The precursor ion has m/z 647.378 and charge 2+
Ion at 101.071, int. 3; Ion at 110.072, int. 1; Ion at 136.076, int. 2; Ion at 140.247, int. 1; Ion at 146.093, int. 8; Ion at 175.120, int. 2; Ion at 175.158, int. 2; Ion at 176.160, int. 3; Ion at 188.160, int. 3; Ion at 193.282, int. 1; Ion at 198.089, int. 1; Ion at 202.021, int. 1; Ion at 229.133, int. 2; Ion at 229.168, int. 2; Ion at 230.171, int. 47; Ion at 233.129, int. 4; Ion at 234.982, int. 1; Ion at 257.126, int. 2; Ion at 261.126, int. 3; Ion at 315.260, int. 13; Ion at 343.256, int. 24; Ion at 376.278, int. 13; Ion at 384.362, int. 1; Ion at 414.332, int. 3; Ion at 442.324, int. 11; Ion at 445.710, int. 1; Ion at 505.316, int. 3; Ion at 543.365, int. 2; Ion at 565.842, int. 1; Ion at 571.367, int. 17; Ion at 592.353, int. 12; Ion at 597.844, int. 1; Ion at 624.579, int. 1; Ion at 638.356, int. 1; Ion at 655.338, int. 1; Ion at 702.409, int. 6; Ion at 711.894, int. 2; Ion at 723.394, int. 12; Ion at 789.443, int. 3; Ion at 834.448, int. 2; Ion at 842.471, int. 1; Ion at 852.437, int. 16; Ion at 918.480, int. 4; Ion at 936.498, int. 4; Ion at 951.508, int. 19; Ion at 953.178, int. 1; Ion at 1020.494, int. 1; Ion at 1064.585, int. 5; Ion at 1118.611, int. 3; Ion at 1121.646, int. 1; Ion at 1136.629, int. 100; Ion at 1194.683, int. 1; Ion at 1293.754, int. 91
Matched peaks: [(376.278, "y1"), (505.316, "y2"), (592.353, "y3"), (723.394, "y4"), (852.437, "y5"), (951.508, "y6"), (343.256, "b1"), (442.324, "b2"), (571.367, "b3"), (702.409, "b4"), (789.443, "b5"), (918.480, "b6"), (315.260, "a1"), (414.332, "a2"), (1293.754, "parent"), (230.171, "tag ion")]
Candidates, best first:
* (tmt)-LVEMSEK(tmt) | very strong, 99%
Modified residues: a TMT 6/10/11-plex tag on the N-terminus and a TMT 6/10/11-plex tag on K7
Monoisotopic mass: 1292.7416 Da
Matched intensity: 63%
Cleavages seen: 6 of 6
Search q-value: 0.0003
Observed mass: 1292.741 Da

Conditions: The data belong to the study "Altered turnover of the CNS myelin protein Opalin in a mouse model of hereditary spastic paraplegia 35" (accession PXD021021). Organism(s): Mus musculus. Sample details: material: brain myelin; mixed conditions: wild type and FA2H knockout at 6, 13 and 17 months. Enzyme: trypsin. The experiment used LTQ Orbitrap Velos as its mass spectrometer. Fragments with a clear isotope pattern were recalculated as singly charged ions.